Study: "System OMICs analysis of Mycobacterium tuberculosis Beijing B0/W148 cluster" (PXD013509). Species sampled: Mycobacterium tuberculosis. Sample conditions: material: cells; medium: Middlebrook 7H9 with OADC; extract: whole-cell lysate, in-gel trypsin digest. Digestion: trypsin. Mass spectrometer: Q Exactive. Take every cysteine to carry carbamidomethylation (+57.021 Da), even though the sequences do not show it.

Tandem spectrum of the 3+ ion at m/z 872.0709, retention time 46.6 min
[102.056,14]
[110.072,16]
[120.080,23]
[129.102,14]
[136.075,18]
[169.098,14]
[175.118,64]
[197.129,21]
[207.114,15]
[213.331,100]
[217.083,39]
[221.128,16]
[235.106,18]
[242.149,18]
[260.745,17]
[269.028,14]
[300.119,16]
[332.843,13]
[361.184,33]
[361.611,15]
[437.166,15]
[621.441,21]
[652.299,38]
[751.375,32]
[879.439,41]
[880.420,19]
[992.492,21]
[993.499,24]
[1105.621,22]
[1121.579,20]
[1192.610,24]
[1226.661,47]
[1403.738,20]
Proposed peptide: SETFTTADDNQPSVQIQ[Deamidated]VYQGER (low); else SETFTTADDNQPSVQIQVYQGER via the M+1 peak (very low)
Deamidation and a 13C precursor both add about 1 Da.
Neutral mass: 2613.191 Da
Annotation under the best match:
102.056  E immonium
120.080  F immonium
136.075  Y immonium
175.118  y1
217.083  b2
300.119  b3-H2O
361.184  y3
652.299  y5
751.375  y6
880.420  y7
993.499  y8